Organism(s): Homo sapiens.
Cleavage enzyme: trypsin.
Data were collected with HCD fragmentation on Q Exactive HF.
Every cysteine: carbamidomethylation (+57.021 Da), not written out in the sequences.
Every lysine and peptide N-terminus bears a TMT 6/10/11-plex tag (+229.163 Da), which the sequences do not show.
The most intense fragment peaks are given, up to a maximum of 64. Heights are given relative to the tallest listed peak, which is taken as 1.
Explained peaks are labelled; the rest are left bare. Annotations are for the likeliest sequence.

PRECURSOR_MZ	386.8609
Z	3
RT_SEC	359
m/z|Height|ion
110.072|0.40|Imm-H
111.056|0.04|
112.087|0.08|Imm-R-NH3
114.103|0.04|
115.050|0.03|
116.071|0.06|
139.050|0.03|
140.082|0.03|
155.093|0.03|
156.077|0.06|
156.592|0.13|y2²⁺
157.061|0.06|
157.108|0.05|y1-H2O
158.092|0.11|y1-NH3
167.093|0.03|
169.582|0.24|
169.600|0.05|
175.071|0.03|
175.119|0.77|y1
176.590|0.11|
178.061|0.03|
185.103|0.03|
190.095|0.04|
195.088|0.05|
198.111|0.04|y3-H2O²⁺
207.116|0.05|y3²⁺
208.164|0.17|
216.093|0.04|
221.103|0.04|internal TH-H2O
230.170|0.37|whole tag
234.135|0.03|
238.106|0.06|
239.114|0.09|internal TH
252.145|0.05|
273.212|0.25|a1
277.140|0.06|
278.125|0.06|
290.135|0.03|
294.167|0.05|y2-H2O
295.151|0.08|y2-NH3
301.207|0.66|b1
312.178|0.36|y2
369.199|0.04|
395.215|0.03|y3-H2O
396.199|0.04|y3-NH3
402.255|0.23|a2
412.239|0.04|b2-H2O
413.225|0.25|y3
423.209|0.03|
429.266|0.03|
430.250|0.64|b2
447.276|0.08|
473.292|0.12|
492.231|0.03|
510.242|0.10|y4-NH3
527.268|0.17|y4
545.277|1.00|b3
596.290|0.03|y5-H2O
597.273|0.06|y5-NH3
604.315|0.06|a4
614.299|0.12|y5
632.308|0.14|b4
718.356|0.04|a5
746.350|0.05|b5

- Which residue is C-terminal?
  Arginine [R].

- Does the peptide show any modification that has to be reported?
  No, none.

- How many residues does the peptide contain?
  The peptide is 8 residues long.

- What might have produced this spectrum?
  AEDSNTHR [0.99]

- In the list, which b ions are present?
  b1, b2, b3, b4 and b5.

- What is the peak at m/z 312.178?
  mz=312.178; ion=y2; description=the last 2 residues (HR), charge 1+

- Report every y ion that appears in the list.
  y1, y2, y3, y4 and y5.

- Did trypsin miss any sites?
  No.